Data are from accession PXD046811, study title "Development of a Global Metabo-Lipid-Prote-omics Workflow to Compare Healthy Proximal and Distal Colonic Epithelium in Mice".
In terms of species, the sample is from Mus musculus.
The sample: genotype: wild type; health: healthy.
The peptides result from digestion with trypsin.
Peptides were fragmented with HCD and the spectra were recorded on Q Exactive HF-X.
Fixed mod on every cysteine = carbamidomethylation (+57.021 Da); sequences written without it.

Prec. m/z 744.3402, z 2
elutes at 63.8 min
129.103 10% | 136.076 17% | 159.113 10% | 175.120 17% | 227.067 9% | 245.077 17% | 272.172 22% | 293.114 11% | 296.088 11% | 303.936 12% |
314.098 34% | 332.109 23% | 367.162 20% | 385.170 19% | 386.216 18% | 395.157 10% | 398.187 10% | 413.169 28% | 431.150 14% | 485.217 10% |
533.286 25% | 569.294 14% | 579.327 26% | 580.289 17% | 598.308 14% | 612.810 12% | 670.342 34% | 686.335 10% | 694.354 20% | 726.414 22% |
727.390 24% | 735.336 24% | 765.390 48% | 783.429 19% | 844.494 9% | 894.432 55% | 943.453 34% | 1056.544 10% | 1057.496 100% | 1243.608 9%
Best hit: EDSVYEADLQYR, 99%
Modified residues: none | Chemical formula: C64H94N16O25 | Calculated monoisotopic mass: 1486.6576 Da | Error: +5.5 ppm | Share of listed intensity explained: 52% | Source protein: Integrin alpha-1 (Itga1, Q3V3R4) | Protein positions: 711-722 | Protein's organism: Mus musculus | Precursor neutral mass: 1486.666 Da
Peaks accounted for: 175.120: y1; 579.327: y4; 694.354: y5; 765.390: y6; 894.432: y7; 1057.496: y8; 1243.608: y10; 245.077: b2; 332.109: b3; 227.067: b2-H2O; 314.098: b3-H2O; 413.169: b4-H2O; 735.336: precursor-H2O 2+; 293.114: internal YE; 136.076: immonium Y
Likely co-fragmented peptide: DSNNLCLHFNPR, 2+, precursor 743.85. Ions: 272.172: y2; 386.216: y3; 431.150: b4; 533.286: y4; 670.342: y5; 783.429: y6; 943.453: y7; 1056.544: y8